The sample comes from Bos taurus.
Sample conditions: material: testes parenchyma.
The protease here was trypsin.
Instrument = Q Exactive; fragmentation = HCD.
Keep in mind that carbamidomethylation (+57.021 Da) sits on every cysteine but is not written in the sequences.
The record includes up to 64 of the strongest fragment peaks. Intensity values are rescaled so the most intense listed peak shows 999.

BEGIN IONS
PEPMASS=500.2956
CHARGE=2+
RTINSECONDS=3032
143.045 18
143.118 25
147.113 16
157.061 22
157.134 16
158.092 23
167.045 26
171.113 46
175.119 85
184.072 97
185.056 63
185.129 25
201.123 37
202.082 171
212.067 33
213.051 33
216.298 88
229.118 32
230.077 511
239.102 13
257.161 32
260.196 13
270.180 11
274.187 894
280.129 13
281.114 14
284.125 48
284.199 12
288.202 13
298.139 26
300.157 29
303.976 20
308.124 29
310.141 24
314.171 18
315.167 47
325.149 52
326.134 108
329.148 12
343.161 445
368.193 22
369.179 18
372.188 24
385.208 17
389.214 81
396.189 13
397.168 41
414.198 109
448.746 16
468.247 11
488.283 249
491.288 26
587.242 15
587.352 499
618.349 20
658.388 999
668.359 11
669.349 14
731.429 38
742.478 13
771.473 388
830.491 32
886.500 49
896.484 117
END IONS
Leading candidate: LDAVLAELR, 90%; alternatively LDALVAELR, 5%
The peaks leave doubt about the order of one residue pair.
Precursor mass error: +0.6 ppm | Bond coverage: 6 of 8 | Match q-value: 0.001 | Neutral mass: 998.577 Da | Order taken from the database: V4-L5, A6-E7
Peak labels for the leading candidate:
158.092 y1-NH3+
175.119 y1+
201.123 a2+
229.118 b2+
288.202 y2+
300.157 b3+
488.283 y4+
491.288 p-H2O++
771.473 y7+
886.500 y8+
Probable co-eluting peptide: NDLAVVDVR, charge 2, m/z 500.77; its peaks: b2+ 230.077, y2+ 274.187, b3+ 343.161, y3+ 389.214, b4+ 414.198, y5+ 587.352, y6+ 658.388